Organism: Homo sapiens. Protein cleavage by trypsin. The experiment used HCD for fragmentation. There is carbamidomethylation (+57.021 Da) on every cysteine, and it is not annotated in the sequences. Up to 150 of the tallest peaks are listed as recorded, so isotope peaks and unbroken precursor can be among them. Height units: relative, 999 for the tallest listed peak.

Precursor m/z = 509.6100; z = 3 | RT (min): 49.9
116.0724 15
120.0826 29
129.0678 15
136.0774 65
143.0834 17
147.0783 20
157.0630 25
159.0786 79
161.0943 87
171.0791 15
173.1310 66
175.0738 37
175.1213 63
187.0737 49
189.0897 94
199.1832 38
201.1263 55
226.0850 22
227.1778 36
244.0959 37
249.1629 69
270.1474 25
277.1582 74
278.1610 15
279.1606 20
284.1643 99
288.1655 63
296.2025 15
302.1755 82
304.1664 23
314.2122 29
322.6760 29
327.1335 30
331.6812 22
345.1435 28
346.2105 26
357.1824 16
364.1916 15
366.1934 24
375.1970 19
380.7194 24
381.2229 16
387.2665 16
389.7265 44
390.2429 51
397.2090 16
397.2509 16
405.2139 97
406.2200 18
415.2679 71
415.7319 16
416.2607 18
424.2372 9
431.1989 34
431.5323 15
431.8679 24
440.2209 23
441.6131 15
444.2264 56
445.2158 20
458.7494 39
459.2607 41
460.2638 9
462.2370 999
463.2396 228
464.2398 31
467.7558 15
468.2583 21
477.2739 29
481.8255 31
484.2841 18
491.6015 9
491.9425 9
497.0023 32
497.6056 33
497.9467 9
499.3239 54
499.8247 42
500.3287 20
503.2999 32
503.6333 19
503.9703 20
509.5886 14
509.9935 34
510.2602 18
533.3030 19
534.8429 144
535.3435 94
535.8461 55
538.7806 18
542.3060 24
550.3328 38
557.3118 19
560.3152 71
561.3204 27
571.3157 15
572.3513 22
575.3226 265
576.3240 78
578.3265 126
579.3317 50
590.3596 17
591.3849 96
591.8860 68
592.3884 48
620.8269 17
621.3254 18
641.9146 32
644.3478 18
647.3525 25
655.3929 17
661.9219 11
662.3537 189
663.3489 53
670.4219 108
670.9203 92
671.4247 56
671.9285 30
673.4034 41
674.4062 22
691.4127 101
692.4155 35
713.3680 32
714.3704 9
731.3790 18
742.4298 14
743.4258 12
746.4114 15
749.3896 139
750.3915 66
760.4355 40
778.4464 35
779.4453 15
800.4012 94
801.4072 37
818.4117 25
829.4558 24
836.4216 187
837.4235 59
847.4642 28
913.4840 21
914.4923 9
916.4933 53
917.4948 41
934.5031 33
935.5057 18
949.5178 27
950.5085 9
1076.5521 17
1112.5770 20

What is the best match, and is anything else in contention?
TSLLYLSSSLGTER (near certain, 99%)

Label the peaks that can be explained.
175.1213 (y_1), 304.1664 (y_2), 405.2139 (y_3), 462.2370 (y_4), 575.3226 (y_5), 288.1655 (y_5(2+)), 662.3537 (y_6), 331.6812 (y_6(2+)), 749.3896 (y_7), 375.1970 (y_7(2+)), 836.4216 (y_8), 1112.5770 (y_10), 189.0897 (b_2), 302.1755 (b_3), 578.3265 (b_5), 691.4127 (b_6), 778.4464 (b_7), 444.2264 (y_4-H2O), 557.3118 (y_5-H2O), 279.1606 (y_5-H2O(2+)), 644.3478 (y_6-H2O), 322.6760 (y_6-H2O(2+)), 731.3790 (y_7-H2O), 366.1934 (y_7-H2O(2+)), 818.4117 (y_8-H2O), 171.0791 (b_2-H2O), 284.1643 (b_3-H2O), 397.2509 (b_4-H2O), 560.3152 (b_5-H2O), 673.4034 (b_6-H2O), 760.4355 (b_7-H2O), 847.4642 (b_8-H2O), 934.5031 (b_9-H2O), 161.0943 (a_2), 550.3328 (a_5), 147.0783 (int. SS-CO), 157.0630 (int. SS-H2O), 159.0786 (int. GT), 173.1310 (int. SL-CO), 175.0738 (int. SS), 199.1832 (int. LL-CO), 201.1263 (int. SL), 227.1778 (int. LL), 249.1629 (int. LY-CO), 277.1582 (int. LY), 296.2025 (int. SLL-H2O), 314.2122 (int. SLL), 364.1916 (int. YLS), 390.2429 (int. LLY), 477.2739 (int. SLLY), 136.0774 (Imm-Y), 278.1610 (int. LY iso1), 406.2200 (y_3 iso1), 463.2396 (y_4 iso1), 464.2398 (y_4 iso2), 561.3204 (b_5-H2O iso1), 576.3240 (y_5 iso1), 579.3317 (b_5 iso1), 674.4062 (b_6-H2O iso1), 692.4155 (b_6 iso1), 750.3915 (y_7 iso1), 779.4453 (b_7 iso1), 837.4235 (y_8 iso1), 935.5057 (b_9-H2O iso1)

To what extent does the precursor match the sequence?
Theoretical m/z 509.6069; mass error +6.1 ppm.

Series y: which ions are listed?
y1, y2, y3, y4, y5, y6, y7, y8 and y10.